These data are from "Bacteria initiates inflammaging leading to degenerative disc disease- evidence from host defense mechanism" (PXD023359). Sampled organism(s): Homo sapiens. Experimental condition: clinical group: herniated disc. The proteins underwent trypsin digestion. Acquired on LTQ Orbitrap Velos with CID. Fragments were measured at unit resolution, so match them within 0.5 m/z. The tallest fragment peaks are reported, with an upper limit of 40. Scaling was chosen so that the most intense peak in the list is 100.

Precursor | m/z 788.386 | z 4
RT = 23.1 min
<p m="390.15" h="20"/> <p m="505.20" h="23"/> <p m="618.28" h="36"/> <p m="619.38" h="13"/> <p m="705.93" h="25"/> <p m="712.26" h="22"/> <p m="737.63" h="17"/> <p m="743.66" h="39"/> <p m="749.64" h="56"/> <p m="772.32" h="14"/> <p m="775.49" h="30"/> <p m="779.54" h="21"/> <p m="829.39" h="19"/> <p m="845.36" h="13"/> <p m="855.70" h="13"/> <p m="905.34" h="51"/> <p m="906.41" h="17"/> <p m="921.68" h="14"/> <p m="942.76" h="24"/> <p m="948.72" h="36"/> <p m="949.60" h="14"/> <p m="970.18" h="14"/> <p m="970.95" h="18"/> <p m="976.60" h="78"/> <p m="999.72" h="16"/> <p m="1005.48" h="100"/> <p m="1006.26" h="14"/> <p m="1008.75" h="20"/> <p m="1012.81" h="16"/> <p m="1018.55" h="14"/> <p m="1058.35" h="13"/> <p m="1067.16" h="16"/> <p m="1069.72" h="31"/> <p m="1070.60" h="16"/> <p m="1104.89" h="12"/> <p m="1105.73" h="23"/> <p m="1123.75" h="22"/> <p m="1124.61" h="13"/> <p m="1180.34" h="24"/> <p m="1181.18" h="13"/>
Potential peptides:
  HSTIFENLANKADRDQYELLC(pam)LDNTR [very likely, 90%]
Modifications: propionamide on C21; Calculated mass: 3149.5200 Da; Bond coverage: 14 of 25; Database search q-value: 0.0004; Taxon: Homo sapiens; Precursor neutral mass: 3149.515 Da; Stretches of unproven order: I4-N7, A12-E18, N24-R26
Assigned peaks:
390.15 → y3
505.20 → y4
618.28 → y5
905.34 → y7
1018.55 → y8
948.72 → y15++
1012.81 → y16++
1069.72 → y17++
1104.89 → y18++
942.76 → y23+++
976.60 → y24+++
1005.48 → y25+++
829.39 → b7
1067.16 → b18++
1123.75 → b19++
749.64 → b19+++
1180.34 → b20++
845.36 → b21+++
855.70 → y13++ or y21+++
619.38 → y5 M+1
906.41 → y7 M+1